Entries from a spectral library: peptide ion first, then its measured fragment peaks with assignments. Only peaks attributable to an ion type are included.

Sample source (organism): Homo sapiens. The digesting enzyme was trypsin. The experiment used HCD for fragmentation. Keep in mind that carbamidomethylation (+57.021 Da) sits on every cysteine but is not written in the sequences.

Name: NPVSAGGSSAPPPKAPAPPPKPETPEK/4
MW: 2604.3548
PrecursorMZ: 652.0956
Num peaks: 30
129.102 96 y1-H2O
130.087 14 y1-NH3
147.113 18 y1
169.134 48 internal PV-CO
195.077 22 b2-NH3
197.129 13 internal PV
199.108 11 internal TP
212.103 55 b2
226.155 40 internal PK
227.103 13 internal PE
293.161 21 b3-H2O
294.144 100 b3-NH3
311.171 50 b3
323.208 40 internal PPK
328.149 12 internal PET
373.209 63 y3
420.261 56 internal PPPK
474.257 16 y4
509.236 12 b6-NH3
511.778 44 y9^2
560.305 14 y10^2
560.809 19 y10^2 M+1
583.273 14 b7
700.352 68 y6
840.970 20 y16^2
889.501 19 y17^2
925.488 55 y8
1022.548 55 y9
1119.595 66 y10
1287.676 20 y12
Estimated confidence: 99%

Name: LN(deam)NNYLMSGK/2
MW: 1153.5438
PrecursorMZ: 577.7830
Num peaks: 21
129.103 17 y1-H2O
130.087 5 y1-NH3
136.076 37 immonium Y
147.113 7 y1
186.124 5 y2-H2O
201.124 5 a2
204.135 20 y2
229.119 18 b2
291.166 59 y3
343.162 19 b3
391.199 4 internal NYL
422.207 55 y4
440.179 6 b4-NH3
535.292 52 y5
603.242 5 b5-NH3
698.354 29 y6
795.371 6 y7-NH3
812.398 30 y7
926.439 23 y8
1024.440 21 y9-NH3
1041.469 100 y9
Estimated confidence: 99%

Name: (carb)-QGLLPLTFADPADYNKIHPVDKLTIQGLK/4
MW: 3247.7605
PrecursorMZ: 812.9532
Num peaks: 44
120.081 42 immonium F
129.102 54 y1-H2O
136.076 29 immonium Y
144.077 15 a1
147.113 15 y1
171.113 9 internal GL
172.072 39 b1
183.149 57 internal LP-CO
211.144 46 internal LP
212.067 14 b2-NH3
215.139 16 internal LT
221.129 17 internal TF-CO
229.093 100 b2
249.124 15 internal TF
294.182 17 internal PLT-H2O
299.172 10 internal IQG
312.192 33 internal PLT
314.183 43 a3
317.218 9 y3
320.161 8 internal TFA
325.151 21 b3-NH3
334.140 17 internal FAD
342.177 85 b3
435.187 8 internal TFAD
445.277 11 y4
455.262 12 b4
459.261 9 internal PLTF
530.297 9 internal PLTFA
606.372 10 y11^2
645.325 27 internal PLTFAD
659.411 9 y6
717.403 11 y19^3
900.587 14 y8
932.178 18 y25^3
934.042 11 y16^2
991.559 10 y17^2
1075.603 85 y19^2
1133.117 21 y20^2
1168.639 23 y21^2
1211.737 50 y11
1242.171 14 y22^2
1292.695 23 y23^2
1348.798 27 y12
1461.878 10 y13
Estimated confidence: 99%